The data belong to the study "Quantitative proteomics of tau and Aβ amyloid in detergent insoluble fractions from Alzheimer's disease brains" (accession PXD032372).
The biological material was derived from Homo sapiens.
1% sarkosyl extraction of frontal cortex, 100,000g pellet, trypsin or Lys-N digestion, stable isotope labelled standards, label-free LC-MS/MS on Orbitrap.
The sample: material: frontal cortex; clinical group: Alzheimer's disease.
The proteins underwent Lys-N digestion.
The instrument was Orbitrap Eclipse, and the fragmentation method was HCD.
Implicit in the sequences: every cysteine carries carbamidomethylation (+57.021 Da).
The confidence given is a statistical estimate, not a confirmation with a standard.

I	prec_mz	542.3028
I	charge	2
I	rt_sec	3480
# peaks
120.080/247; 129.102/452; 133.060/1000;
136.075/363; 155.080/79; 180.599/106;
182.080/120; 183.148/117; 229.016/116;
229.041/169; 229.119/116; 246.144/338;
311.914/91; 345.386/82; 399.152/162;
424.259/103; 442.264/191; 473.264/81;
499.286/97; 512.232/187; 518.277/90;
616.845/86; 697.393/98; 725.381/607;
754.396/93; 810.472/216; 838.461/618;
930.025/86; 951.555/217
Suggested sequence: KVVN[+0.9840]GPEILN - 0.95
Modifications: deamidation on N4
Calculated mass: 1082.5972 Da
Intensity explained: 58%
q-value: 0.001
Source protein: Vesicle-fusing ATPase (NSF, P46459)
Protein positions: 283-292
Organism: Homo sapiens
Measured neutral mass: 1082.591 Da
Order not shown by the fragments: K1-N4, P6-E7
What each peak is: 133.060 -> y1, 155.080 -> int GP, 229.119 -> y2-17, 246.144 -> y2, 399.152 -> int N[+0.9840]GPE, 442.264 -> b4, 499.286 -> b5, 725.381 -> b7, 810.472 -> a8, 838.461 -> b8, 951.555 -> b9